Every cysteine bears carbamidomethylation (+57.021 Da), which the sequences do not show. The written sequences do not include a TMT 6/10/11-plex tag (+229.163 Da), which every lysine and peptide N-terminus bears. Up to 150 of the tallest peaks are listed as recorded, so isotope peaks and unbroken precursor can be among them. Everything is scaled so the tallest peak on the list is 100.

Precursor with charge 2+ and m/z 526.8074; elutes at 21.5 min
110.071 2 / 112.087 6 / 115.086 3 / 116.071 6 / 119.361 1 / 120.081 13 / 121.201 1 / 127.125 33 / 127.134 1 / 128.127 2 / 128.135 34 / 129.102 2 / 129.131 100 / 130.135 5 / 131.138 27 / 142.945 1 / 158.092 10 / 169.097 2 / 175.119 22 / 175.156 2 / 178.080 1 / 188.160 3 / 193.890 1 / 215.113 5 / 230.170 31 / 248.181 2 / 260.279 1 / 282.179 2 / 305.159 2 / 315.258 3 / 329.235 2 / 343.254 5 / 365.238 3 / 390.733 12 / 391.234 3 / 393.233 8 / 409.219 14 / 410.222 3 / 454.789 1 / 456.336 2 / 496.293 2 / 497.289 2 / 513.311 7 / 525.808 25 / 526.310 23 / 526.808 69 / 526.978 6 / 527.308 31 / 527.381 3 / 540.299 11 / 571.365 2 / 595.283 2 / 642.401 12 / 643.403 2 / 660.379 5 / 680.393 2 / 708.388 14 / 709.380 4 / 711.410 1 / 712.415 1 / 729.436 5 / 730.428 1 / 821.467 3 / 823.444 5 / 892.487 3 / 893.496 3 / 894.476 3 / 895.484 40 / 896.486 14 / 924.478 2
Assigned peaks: y1 (175.119), y5 (513.311), y6 (660.379), b1 (393.233), b2 (540.299), y1-NH3 (158.092), a1 (365.238), precursor²⁺ (526.808), int(PIA) (282.179), immonium R-NH3 (112.087), immonium F (120.081), intact tag (230.170), reporter (127.125), reporter (127.134), reporter (128.127), reporter (128.135), reporter (129.131), reporter (130.135), reporter (131.138), precursor²⁺ isotope (527.308)
Match: YFGPIAR
ID confidence: likely, 65%
Precursor neutral mass: 1051.600 Da

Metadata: The biological material was derived from Qipengyuania flava. The sample: strain: 21-3; genome: CP032228; material: cells; genotype: wild type; medium: 2216E marine broth in artificial seawater. The protein sample was treated with trypsin for digestion. Mass spectrometer: Q Exactive Plus. Fragmentation method: HCD.